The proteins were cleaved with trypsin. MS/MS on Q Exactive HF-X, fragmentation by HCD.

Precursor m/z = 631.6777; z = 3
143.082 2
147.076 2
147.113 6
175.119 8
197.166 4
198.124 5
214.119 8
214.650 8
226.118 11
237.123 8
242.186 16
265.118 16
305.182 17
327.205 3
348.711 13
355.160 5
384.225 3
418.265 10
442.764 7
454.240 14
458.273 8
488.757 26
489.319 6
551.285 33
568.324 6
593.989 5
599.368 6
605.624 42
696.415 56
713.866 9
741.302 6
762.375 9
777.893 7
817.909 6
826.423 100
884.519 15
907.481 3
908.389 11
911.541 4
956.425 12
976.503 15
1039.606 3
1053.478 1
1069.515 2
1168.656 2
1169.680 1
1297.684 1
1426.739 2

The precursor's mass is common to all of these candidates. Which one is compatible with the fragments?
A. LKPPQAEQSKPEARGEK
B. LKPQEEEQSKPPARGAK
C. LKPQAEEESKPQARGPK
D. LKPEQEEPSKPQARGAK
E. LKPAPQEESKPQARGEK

Choose B, LKPQEEEQSKPPARGAK. Matched fragment ions of the b and y series: 4 for A, 13 for B, 6 for C, 7 for D and 4 for E.

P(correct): 99%
Marked peaks: y1 147.113, internal-PQ-CO 198.124, internal-PQ 226.118, b2 242.186, y7++ 348.711, internal-PQE 355.160, y15+++ 551.285, y6 599.368, y7 696.415, y13++ 713.866, internal-PQEEEQ 741.302, y14++ 777.893, y15-NH3++ 817.909, y15++ 826.423, y9 911.541, y10 1039.606, b9 1069.515, y12 1297.684, y13 1426.739